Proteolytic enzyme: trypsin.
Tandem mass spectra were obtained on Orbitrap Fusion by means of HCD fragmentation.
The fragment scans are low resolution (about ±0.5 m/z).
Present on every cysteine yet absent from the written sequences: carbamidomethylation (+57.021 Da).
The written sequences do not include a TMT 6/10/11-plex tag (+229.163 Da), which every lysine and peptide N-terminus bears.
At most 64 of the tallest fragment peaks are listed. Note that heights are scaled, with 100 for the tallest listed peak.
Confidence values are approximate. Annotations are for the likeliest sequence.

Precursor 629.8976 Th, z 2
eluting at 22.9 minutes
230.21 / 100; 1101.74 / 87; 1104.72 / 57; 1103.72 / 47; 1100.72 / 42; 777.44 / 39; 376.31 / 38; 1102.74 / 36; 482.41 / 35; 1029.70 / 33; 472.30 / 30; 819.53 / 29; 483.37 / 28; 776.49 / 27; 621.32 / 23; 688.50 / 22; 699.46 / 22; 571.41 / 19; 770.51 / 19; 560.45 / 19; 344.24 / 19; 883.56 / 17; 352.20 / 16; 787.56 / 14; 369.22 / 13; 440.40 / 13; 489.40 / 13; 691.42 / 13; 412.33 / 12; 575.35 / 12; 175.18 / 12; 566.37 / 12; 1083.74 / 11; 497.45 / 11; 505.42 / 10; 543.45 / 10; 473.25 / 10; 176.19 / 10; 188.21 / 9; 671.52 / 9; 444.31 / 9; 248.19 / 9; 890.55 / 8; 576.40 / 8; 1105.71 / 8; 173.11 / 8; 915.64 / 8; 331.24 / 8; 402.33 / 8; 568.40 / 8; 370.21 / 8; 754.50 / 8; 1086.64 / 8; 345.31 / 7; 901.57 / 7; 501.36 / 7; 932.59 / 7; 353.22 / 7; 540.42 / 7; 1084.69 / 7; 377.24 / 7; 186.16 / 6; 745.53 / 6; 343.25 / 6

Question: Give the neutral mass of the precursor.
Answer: 1257.781 Da, from (m/z − 1.00728) × 2.

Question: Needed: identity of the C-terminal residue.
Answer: Lysine (K).

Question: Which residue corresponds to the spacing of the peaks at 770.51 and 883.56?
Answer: gap=113.05; residue=leucine or isoleucine (L/I); residue mass=113.08

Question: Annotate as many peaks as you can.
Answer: y_1 at 376.31, y_2 at 489.40, y_3 at 560.45, y_4 at 688.50, y_5 at 787.56, y_6 at 915.64, b_1 at 344.24, b_2 at 472.30, b_3 at 571.41, b_4 at 699.46, b_5 at 770.51, b_6 at 883.56, a_2 at 444.31, a_3 or y_3-NH3 at 543.45, y_4-NH3 or a_4 at 671.52, y_1 13C at 377.24, b_2 13C at 473.25

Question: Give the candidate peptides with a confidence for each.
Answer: NQVQALK (99%)

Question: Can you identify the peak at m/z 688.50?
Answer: Ion y_4 is the peak at m/z 688.50: the last 4 residues (QALK), charge 1+.

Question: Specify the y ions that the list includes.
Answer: y1, y2, y3, y4, y5 and y6.